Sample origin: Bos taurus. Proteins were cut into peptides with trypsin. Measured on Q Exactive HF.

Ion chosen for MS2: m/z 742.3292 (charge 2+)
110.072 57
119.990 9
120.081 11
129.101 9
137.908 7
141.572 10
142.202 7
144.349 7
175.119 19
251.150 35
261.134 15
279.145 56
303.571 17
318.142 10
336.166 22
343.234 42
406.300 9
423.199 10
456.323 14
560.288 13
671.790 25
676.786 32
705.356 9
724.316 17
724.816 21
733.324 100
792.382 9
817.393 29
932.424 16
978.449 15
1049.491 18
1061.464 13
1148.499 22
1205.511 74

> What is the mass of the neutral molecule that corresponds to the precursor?
The value is 1482.644 Da, the product of (m/z − 1.00728) and 2.

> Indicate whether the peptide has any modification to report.
Reportable modification: yes; formylation on the N-terminus.

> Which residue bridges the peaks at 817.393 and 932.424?
The gap comes to 115.031. The residue that fits is aspartate (D), residue mass 115.027.

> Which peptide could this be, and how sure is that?
[+27.9949]-LHGSEDQEAWQR [0.85]

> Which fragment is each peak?
110.072 (imm(H)), 175.119 (y_1), 251.150 (a_2), 261.134 (b_2-H2O), 279.145 (b_2), 336.166 (b_3), 423.199 (b_4), 560.288 (y_4), 671.790 (y_11^2+), 733.324 (p-H2O^2+), 817.393 (y_6), 932.424 (y_7), 1061.464 (y_8), 1148.499 (y_9), 1205.511 (y_10)

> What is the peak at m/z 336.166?
m/z 336.166 is due to b_3, that is, the first 3 residues (LHG), charge 1+.

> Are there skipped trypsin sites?
No missed sites.

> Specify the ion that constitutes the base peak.
Identity of m/z 733.324: p-H2O^2+ - the whole peptide after loss of water.

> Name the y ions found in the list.
y1, y4, y6, y7, y8, y9, y10 and y11.